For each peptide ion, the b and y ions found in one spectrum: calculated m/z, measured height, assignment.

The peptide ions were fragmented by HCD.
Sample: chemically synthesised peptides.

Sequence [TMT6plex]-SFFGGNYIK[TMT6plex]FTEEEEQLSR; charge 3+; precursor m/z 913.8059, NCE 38
[
m/z 175.119: 999 (y1)
m/z 262.151: 154 (y2)
m/z 317.202: 692 (b1)
m/z 375.235: 154 (y3)
m/z 464.271: 615 (b2)
m/z 503.294: 461 (y4)
m/z 611.339: 384 (b3)
m/z 632.336: 384 (y5)
m/z 668.361: 154 (b4)
m/z 725.382: 154 (b5)
m/z 736.919: 461 (b9^2+)
m/z 761.379: 307 (y6)
m/z 810.453: 154 (b10^2+)
m/z 812.923: 154 (y11^2+)
m/z 839.425: 768 (b6)
m/z 860.977: 154 (b11^2+)
m/z 869.465: 154 (y12^2+)
m/z 890.421: 307 (y7)
m/z 990.019: 154 (b13^2+)
m/z 1002.488: 461 (b7)
m/z 1019.464: 230 (y8)
m/z 1115.572: 307 (b8)
m/z 1120.512: 307 (y9)
m/z 1267.580: 461 (y10)
m/z 1283.149: 154 (b18^2+)
]

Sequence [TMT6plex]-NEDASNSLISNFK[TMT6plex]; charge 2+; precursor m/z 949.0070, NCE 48
[
m/z 344.213: 430 (b1)
m/z 376.276: 320 (y1)
m/z 473.256: 280 (b2)
m/z 523.344: 140 (y2)
m/z 588.283: 999 (b3)
m/z 637.387: 60 (y3)
m/z 659.320: 210 (b4)
m/z 724.419: 110 (y4)
m/z 746.352: 160 (b5)
m/z 837.503: 30 (y5)
m/z 860.395: 220 (b6)
m/z 947.427: 160 (b7)
m/z 1060.511: 30 (b8)
]

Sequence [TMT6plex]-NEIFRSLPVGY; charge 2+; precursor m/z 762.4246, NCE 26
[
m/z 239.103: 120 (y2)
m/z 344.213: 210 (b1)
m/z 435.224: 999 (y4)
m/z 445.258: 180 (b5^2+)
m/z 473.256: 500 (b2)
m/z 488.774: 200 (b6^2+)
m/z 545.316: 529 (b7^2+)
m/z 548.308: 90 (y5)
m/z 586.340: 290 (b3)
m/z 593.843: 430 (b8^2+)
m/z 643.377: 919 (b9^2+)
m/z 671.888: 689 (b10^2+)
m/z 733.408: 150 (b4)
m/z 889.509: 90 (b5)
m/z 938.509: 200 (y8)
m/z 1051.594: 480 (y9)
m/z 1089.625: 659 (b7)
m/z 1180.636: 190 (y10)
m/z 1285.747: 110 (b9)
]

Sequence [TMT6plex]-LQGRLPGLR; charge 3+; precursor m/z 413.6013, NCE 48
[
m/z 175.119: 999 (y1)
m/z 221.642: 80 (y4^2+)
m/z 288.203: 70 (y2)
m/z 342.721: 430 (b4^2+)
m/z 343.254: 629 (b1)
m/z 345.224: 280 (y3)
m/z 384.746: 20 (y7^2+)
m/z 399.263: 30 (b5^2+)
m/z 442.277: 709 (y4)
m/z 447.790: 30 (b6^2+)
m/z 448.775: 30 (y8^2+)
m/z 471.313: 290 (b2)
m/z 476.301: 50 (b7^2+)
m/z 528.334: 230 (b3)
m/z 555.361: 120 (y5)
m/z 768.484: 10 (y7)
]

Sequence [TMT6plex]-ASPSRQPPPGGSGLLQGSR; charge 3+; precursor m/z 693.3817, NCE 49
[
m/z 175.119: 360 (y1)
m/z 262.151: 50 (y2)
m/z 301.207: 480 (b1)
m/z 319.172: 90 (y3)
m/z 364.716: 300 (b5^2+)
m/z 365.714: 10 (y7^2+)
m/z 388.239: 999 (b2)
m/z 409.230: 20 (y8^2+)
m/z 428.746: 180 (b6^2+)
m/z 447.231: 110 (y4)
m/z 477.272: 50 (b7^2+)
m/z 485.292: 40 (b3)
m/z 514.778: 50 (y11^2+)
m/z 525.798: 40 (b8^2+)
m/z 560.315: 90 (y5)
m/z 563.304: 50 (y12^2+)
m/z 572.324: 280 (b4)
m/z 602.835: 30 (b10^2+)
m/z 631.346: 60 (b11^2+)
m/z 673.399: 60 (y6)
m/z 674.862: 90 (b12^2+)
m/z 703.373: 130 (b13^2+)
m/z 728.425: 170 (b5)
m/z 730.421: 80 (y7)
m/z 817.453: 50 (y8)
m/z 856.484: 40 (b6)
m/z 874.474: 80 (y9)
m/z 931.496: 230 (y10)
m/z 952.513: 20 (b18^2+)
m/z 1028.548: 350 (y11)
m/z 1125.601: 200 (y12)
m/z 1222.654: 210 (y13)
m/z 1405.739: 20 (b13)
]

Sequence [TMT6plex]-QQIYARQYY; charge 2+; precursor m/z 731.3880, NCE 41
[
m/z 182.081: 140 (y1)
m/z 345.145: 50 (y2)
m/z 358.229: 480 (b1)
m/z 486.287: 999 (b2)
m/z 495.290: 150 (b6^2+)
m/z 599.371: 829 (b3)
m/z 629.304: 80 (y4)
m/z 700.341: 150 (y5)
m/z 762.435: 549 (b4)
m/z 833.472: 280 (b5)
m/z 863.405: 180 (y6)
m/z 976.489: 140 (y7)
m/z 1104.547: 190 (y8)
]

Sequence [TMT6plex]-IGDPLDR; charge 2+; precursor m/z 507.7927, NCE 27
[
m/z 175.119: 200 (y1)
m/z 343.254: 30 (b1)
m/z 500.283: 969 (y4)
m/z 515.303: 999 (b3)
m/z 612.355: 10 (b4)
m/z 672.331: 20 (y6)
m/z 725.440: 20 (b5)
m/z 840.466: 110 (b6)
]

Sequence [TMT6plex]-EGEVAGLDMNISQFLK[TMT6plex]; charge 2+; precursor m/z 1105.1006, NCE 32
[
m/z 359.213: 300 (b1)
m/z 376.276: 999 (y1)
m/z 416.234: 100 (b2)
m/z 489.360: 350 (y2)
m/z 545.277: 799 (b3)
m/z 636.428: 350 (y3)
m/z 644.345: 549 (b4)
m/z 715.382: 500 (b5)
m/z 764.487: 200 (y4)
m/z 772.404: 300 (b6)
m/z 851.519: 450 (y5)
m/z 885.488: 250 (b7)
m/z 964.603: 150 (y6)
m/z 1000.515: 699 (b8)
m/z 1078.646: 100 (y7)
m/z 1131.555: 100 (b9)
m/z 1209.686: 300 (y8)
m/z 1245.598: 300 (b10)
m/z 1324.713: 200 (y9)
m/z 1358.682: 150 (b11)
m/z 1445.714: 50 (b12)
m/z 1494.819: 150 (y11)
m/z 1565.856: 150 (y12)
m/z 1573.773: 50 (b13)
m/z 1664.924: 50 (y13)
m/z 1720.841: 50 (b14)
m/z 1833.925: 50 (b15)
m/z 1850.988: 50 (y15)
]

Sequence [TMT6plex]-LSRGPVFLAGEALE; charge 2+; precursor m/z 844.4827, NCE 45
[
m/z 148.060: 480 (y1)
m/z 261.145: 270 (y2)
m/z 343.254: 390 (b1)
m/z 430.286: 210 (b2)
m/z 493.803: 999 (b7^2+)
m/z 550.345: 809 (b8^2+)
m/z 585.863: 659 (b9^2+)
m/z 614.374: 809 (b10^2+)
m/z 643.409: 60 (b4)
m/z 678.896: 400 (b11^2+)
m/z 714.414: 30 (b12^2+)
m/z 740.462: 50 (b5)
m/z 839.530: 160 (b6)
m/z 986.598: 290 (b7)
m/z 1099.682: 80 (b8)
m/z 1227.741: 100 (b10)
m/z 1345.711: 10 (y13)
m/z 1356.784: 120 (b11)
]

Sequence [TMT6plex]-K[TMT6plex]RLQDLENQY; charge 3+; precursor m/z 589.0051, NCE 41
[
m/z 182.081: 150 (y1)
m/z 372.268: 40 (b2^2+)
m/z 428.810: 50 (b3^2+)
m/z 492.840: 70 (b4^2+)
m/z 550.353: 999 (b5^2+)
m/z 587.428: 10 (b1)
m/z 606.895: 130 (b6^2+)
m/z 671.416: 280 (b7^2+)
m/z 728.438: 260 (b8^2+)
m/z 792.467: 20 (b9^2+)
m/z 1099.699: 20 (b5)
]